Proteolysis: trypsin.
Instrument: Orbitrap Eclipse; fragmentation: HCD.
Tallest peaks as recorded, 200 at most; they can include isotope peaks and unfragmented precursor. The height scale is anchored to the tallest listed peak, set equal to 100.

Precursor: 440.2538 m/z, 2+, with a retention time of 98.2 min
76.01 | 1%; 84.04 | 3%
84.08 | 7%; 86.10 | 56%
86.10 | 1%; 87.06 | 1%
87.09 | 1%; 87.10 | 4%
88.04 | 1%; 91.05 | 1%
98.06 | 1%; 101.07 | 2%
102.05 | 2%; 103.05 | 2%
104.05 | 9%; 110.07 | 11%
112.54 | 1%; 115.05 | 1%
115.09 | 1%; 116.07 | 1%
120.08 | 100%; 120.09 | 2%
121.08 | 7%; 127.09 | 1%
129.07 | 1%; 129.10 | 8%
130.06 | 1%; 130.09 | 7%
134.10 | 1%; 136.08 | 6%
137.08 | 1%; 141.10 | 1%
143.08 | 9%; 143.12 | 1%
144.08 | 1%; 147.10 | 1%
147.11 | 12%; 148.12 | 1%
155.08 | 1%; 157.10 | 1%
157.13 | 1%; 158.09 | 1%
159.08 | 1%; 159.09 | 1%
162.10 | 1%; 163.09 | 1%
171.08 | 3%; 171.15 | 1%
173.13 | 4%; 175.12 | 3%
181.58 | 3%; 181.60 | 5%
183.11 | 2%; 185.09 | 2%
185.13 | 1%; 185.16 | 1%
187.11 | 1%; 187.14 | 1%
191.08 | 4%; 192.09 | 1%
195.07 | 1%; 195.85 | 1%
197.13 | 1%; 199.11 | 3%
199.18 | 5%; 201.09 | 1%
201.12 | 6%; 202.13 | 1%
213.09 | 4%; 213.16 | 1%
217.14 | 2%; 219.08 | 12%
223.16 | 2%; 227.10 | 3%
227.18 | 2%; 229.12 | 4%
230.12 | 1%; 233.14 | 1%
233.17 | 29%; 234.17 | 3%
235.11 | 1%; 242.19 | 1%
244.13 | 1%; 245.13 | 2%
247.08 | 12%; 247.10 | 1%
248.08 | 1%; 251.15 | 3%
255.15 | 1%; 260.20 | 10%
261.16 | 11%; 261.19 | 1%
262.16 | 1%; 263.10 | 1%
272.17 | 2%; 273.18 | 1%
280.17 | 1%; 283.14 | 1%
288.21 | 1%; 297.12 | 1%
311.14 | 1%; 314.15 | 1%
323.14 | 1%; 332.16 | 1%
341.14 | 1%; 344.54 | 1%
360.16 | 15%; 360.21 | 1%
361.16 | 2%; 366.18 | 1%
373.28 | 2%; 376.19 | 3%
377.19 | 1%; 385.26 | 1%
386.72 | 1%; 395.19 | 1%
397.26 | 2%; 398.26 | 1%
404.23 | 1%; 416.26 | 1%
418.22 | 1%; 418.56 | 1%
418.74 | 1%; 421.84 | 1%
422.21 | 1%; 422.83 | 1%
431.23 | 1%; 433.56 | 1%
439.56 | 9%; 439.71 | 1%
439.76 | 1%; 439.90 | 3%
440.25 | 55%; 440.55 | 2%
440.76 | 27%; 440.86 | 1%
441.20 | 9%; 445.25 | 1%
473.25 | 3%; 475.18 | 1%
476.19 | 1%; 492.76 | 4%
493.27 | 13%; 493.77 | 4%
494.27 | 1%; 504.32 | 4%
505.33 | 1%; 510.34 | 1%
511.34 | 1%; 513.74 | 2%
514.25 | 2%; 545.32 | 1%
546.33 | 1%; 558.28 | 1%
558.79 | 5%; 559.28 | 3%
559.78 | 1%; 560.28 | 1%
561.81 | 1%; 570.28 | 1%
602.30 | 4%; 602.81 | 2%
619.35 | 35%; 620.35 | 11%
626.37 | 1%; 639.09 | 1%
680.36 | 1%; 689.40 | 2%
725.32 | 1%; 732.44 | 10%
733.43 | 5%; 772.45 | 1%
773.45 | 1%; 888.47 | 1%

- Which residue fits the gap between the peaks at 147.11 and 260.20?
  The residue mass of leucine or isoleucine (L/I) is 113.08, which matches the gap of 113.09.

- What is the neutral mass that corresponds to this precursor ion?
  With 1.00728 as the proton mass, (m/z − 1.00728) × 2 = 878.493 Da.

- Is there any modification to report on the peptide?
  No.

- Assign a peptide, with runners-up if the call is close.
  1) FLDMLIK (prob. 0.99)

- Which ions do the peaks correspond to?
  Imm-K-NH3: 84.08
Imm-L/I: 86.10
Imm-D: 88.04
Imm-M: 104.05
Imm-F: 120.08
Imm-F isotope: 121.08
y1-H2O: 129.10
y1-NH3: 130.09
y1: 147.11
y1 isotope: 148.12
int. LI-CO: 199.18
int. LD-CO: 201.12
int. LD-CO isotope: 202.13
int. ML-CO: 217.14
int. DM-CO: 219.08
int. LI: 227.18
int. LD: 229.12
a2: 233.17
a2 isotope: 234.17
y2-H2O: 242.19
int. ML: 245.13
int. DM: 247.08
int. DM isotope: 248.08
y2: 260.20
b2: 261.16
b2 isotope: 262.16
int. LDM: 360.16
int. LDM isotope: 361.16
y3: 373.28
b3: 376.19
b3 isotope: 377.19
precursor 2+: 440.25
precursor 2+ isotope: 440.76
int. LDML: 473.25
y4: 504.32
y4 isotope: 505.33
b5-H2O: 602.30
y5: 619.35
y5 isotope: 620.35
y6: 732.44
y6 isotope: 733.43

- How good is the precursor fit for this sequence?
  That is an error of -0.6 ppm, since the calculated m/z is 440.2541.

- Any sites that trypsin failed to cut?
  There are none.

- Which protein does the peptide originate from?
  Apolipoprotein B-100 (APOB, P04114), residues 2419 to 2425.

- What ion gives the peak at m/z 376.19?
  The signal at m/z 376.19 is annotated b3: the first 3 residues (FLD), charge 1+.